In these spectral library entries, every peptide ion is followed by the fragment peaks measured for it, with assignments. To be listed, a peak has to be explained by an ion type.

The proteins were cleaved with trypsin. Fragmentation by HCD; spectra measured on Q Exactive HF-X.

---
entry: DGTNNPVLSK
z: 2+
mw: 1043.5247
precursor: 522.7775
ms2:
- [129.104, 86, "y1-H2O"]
- [130.088, 26, "y1-NH3"]
- [147.115, 50, "y1"]
- [173.058, 21, "b2"]
- [216.137, 18, "y2-H2O"]
- [234.148, 93, "y2"]
- [256.096, 14, "b3-H2O"]
- [274.106, 17, "b3"]
- [347.233, 59, "y3"]
- [543.357, 100, "y5"]
- [657.403, 39, "y6"]
- [771.446, 44, "y7"]
P(correct): 0.99

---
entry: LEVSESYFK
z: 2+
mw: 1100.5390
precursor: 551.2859
ms2:
- [102.056, 9, "immonium E"]
- [120.082, 48, "immonium F"]
- [129.104, 35, "y1-H2O"]
- [130.088, 13, "y1-NH3"]
- [136.077, 23, "immonium Y"]
- [147.115, 27, "y1"]
- [215.142, 100, "a2"]
- [243.137, 77, "b2"]
- [294.185, 20, "y2"]
- [457.249, 9, "y3"]
- [544.282, 16, "y4"]
- [673.324, 10, "y5"]
- [760.359, 39, "y6"]
- [859.429, 67, "y7"]
- [988.472, 23, "y8"]
P(correct): 0.99

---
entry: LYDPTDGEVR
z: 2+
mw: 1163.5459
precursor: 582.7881
ms2:
- [136.078, 52, "immonium Y"]
- [175.121, 25, "y1"]
- [249.163, 68, "a2"]
- [277.157, 18, "b2"]
- [387.197, 26, "y7++"]
- [392.186, 14, "b3"]
- [460.256, 19, "y4"]
- [773.389, 100, "y7"]
- [888.415, 45, "y8"]
P(correct): 0.99